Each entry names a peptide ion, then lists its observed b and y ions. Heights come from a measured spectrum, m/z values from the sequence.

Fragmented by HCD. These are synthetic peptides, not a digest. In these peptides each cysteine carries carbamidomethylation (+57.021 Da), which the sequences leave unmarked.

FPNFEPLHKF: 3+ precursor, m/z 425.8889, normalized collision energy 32
BEGIN PEAKS
* 166.09;34.0 y1
* 216.12;6.0 y3++
* 245.13;20.0 b2
* 294.18;59.0 y2
* 321.19;31.0 y5++
* 359.17;73.0 b3
* 431.24;100.0 y3
* 506.24;24.0 b4
* 516.27;10.0 y8++
* 544.32;19.0 y4
* 564.80;13.0 y9++
* 635.28;17.0 b5
* 641.38;93.0 y5
* 770.42;14.0 y6
* 917.49;13.0 y7
* 1031.53;16.0 y8
END PEAKS

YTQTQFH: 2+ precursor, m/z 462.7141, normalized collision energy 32
BEGIN PEAKS
* 156.08;100.0 y1
* 265.12;16.0 b2
* 303.15;81.0 y2
* 431.20;14.0 y3
* 532.25;58.0 y4
* 660.31;20.0 y5
* 761.36;37.0 y6
END PEAKS

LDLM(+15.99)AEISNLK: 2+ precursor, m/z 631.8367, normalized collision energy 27
BEGIN PEAKS
* 147.11;11.0 y1
* 229.12;39.0 b2
* 260.20;8.0 y2
* 342.20;33.0 b3
* 374.24;11.0 y3
* 461.27;38.0 y4
* 489.24;24.0 b4
* 517.78;94.0 y9++
* 560.27;8.0 b5
* 574.36;32.0 y5
* 575.29;4.0 y10++
* 689.32;10.0 b6
* 703.40;40.0 y6
* 774.44;100.0 y7
* 802.40;4.0 b7
* 889.43;1.0 b8
* 921.47;44.0 y8
* 1003.48;2.0 b9
* 1034.56;15.0 y9
* 1116.56;2.0 b10
* 1149.58;15.0 y10
END PEAKS

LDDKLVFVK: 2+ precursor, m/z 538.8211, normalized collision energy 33
BEGIN PEAKS
* 147.11;100.0 y1
* 229.12;26.0 b2
* 246.18;42.0 y2
* 344.15;14.0 b3
* 367.25;17.0 y6++
* 393.25;47.0 y3
* 424.77;66.0 y7++
* 472.24;25.0 b4
* 482.28;61.0 y8++
* 492.32;49.0 y4
* 585.32;31.0 b5
* 605.40;66.0 y5
* 684.39;39.0 b6
* 733.50;25.0 y6
* 831.46;45.0 b7
* 848.52;51.0 y7
* 930.53;11.0 b8
* 963.55;60.0 y8
END PEAKS

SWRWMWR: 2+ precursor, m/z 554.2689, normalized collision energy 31
BEGIN PEAKS
* 175.12;100.0 y1
* 274.12;39.0 b2
* 361.20;18.0 y2
* 417.71;12.0 y5++
* 430.22;29.0 b3
* 467.21;8.0 b6++
* 492.24;28.0 y3
* 510.75;14.0 y6++
* 616.30;11.0 b4
* 678.32;81.0 y4
* 747.34;65.0 b5
* 933.42;58.0 b6
END PEAKS

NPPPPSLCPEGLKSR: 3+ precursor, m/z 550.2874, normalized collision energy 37
BEGIN PEAKS
* 175.12;20.0 y1
* 212.10;10.0 b2
* 252.17;1.0 y4++
* 262.15;5.0 y2
* 280.68;5.0 y5++
* 309.16;7.0 b3
* 390.25;8.0 y3
* 393.73;19.0 y7++
* 473.74;10.0 y8++
* 503.33;2.0 y4
* 530.28;3.0 y9++
* 560.35;34.0 y5
* 573.80;7.0 y10++
* 622.33;48.0 y11++
* 670.85;100.0 y12++
* 689.39;12.0 y6
* 719.38;17.0 y13++
* 786.45;79.0 y7
* 946.48;20.0 y8
* 1059.56;9.0 y9
* 1146.59;11.0 y10
* 1243.65;26.0 y11
* 1340.70;2.0 y12
END PEAKS

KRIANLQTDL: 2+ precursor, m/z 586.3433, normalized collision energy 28
BEGIN PEAKS
* 132.10;6.0 y1
* 247.13;17.0 y2
* 285.20;4.0 b2
* 348.18;17.0 y3
* 348.73;5.0 b6++
* 398.29;2.0 b3
* 412.76;22.0 b7++
* 463.28;19.0 b8++
* 469.32;7.0 b4
* 476.24;5.0 y4
* 520.80;100.0 b9++
* 583.37;12.0 b5
* 589.32;1.0 y5
* 696.45;19.0 b6
* 824.51;43.0 b7
* 925.56;7.0 b8
* 1040.58;6.0 b9
* 1043.58;2.0 y9
END PEAKS

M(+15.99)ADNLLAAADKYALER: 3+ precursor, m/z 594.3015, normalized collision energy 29
BEGIN PEAKS
* 175.12;19.0 y1
* 219.08;41.0 b2
* 304.16;6.0 y2
* 326.18;2.0 y5++
* 334.11;13.0 b3
* 390.22;20.0 y6++
* 417.25;12.0 y3
* 447.74;11.0 y7++
* 448.15;10.0 b4
* 483.26;22.0 y8++
* 488.28;31.0 y4
* 518.77;47.0 y9++
* 554.29;100.0 y10++
* 561.23;16.0 b5
* 610.84;100.0 y11++
* 651.35;63.0 y5
* 667.38;32.0 y12++
* 674.32;5.0 b6
* 724.40;42.0 y13++
* 745.35;4.0 b7
* 779.44;18.0 y6
* 781.91;95.0 y14++
* 816.39;2.0 b8
* 817.43;46.0 y15++
* 894.47;23.0 y7
* 965.51;21.0 y8
* 1036.54;23.0 y9
* 1107.58;29.0 y10
* 1220.66;8.0 y11
END PEAKS

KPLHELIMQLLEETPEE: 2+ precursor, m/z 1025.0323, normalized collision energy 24
BEGIN PEAKS
* 226.15;2.0 b2
* 277.10;2.0 y2
* 374.16;100.0 y3
* 475.20;19.0 y4
* 602.35;5.0 b10++
* 604.25;4.0 y5
* 605.34;1.0 b5
* 658.89;5.0 b11++
* 718.42;3.0 b6
* 723.41;8.0 b12++
* 733.29;5.0 y6
* 787.93;20.0 b13++
* 831.51;8.0 b7
* 838.46;61.0 b14++
* 846.37;4.0 y7
* 886.98;3.0 b15++
* 951.51;20.0 b16++
* 959.46;2.0 y8
* 962.55;4.0 b8
* 1087.52;1.0 y9
* 1090.61;3.0 b9
* 1203.69;6.0 b10
* 1218.56;2.0 y10
* 1316.78;8.0 b11
* 1445.82;4.0 b12
* 1574.86;3.0 b13
* 1675.91;2.0 b14
END PEAKS